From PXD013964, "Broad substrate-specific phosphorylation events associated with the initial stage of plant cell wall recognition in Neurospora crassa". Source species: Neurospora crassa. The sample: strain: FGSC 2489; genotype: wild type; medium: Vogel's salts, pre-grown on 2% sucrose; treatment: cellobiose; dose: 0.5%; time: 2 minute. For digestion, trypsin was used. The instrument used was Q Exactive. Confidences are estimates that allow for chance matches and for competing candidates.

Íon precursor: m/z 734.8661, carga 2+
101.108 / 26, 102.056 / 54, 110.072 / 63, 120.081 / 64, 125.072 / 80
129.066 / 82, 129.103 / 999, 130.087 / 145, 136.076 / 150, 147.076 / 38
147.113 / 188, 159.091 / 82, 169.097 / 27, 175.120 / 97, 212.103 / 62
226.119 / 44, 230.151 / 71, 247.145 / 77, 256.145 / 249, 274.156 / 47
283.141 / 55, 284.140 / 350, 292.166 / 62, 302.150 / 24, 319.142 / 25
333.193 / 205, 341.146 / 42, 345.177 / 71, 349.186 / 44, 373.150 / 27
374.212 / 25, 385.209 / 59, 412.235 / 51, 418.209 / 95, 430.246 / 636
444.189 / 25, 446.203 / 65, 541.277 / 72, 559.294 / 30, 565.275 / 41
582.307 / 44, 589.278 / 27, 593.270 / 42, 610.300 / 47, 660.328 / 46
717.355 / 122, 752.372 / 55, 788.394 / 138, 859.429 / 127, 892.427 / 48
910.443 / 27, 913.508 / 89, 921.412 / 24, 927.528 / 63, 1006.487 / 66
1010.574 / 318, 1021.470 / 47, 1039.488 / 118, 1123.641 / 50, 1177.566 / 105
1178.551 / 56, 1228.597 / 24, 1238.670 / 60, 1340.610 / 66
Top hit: KYGNFAAGTEPWK - 99%
Mods: none
Formula: C69H97N17O19
Theoretical neutral mass: 1467.7147 Da
Matched intensity: 74%
Bond coverage: 12 of 12
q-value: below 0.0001
Protein: Rab GDP dissociation inhibitor (NCU05288, Q7S909)
Residues: 58-70
Measured neutral mass: 1467.718 Da
Stretches of unproven order: none
Peaks accounted for: a1 = 101.108; Imm-E = 102.056; Imm-F = 120.081; internal AG = 129.066; y1-H2O = 129.103; y1-NH3 = 130.087; Imm-Y = 136.076; y1 = 147.113; Imm-W = 159.091; internal PW-CO = 256.145; b2-H2O = 274.156; internal PW = 284.140; b2 = 292.166; internal GNF = 319.142; y2 = 333.193; b3 = 349.186; y3-H2O = 412.235; y3 = 430.246; b4-NH3 = 446.203; y4-H2O = 541.277; y4 = 559.294; a5 = 582.307; y11++ = 589.278; b5-NH3 = 593.270; b5 = 610.300; y5 = 660.328; y6 = 717.355; b7 = 752.372; y7 = 788.394; y8 = 859.429; b9-H2O = 892.427; b9 = 910.443; y9 = 1006.487; b10-H2O = 1021.470; b10 = 1039.488; y11 = 1177.566; y12 = 1340.610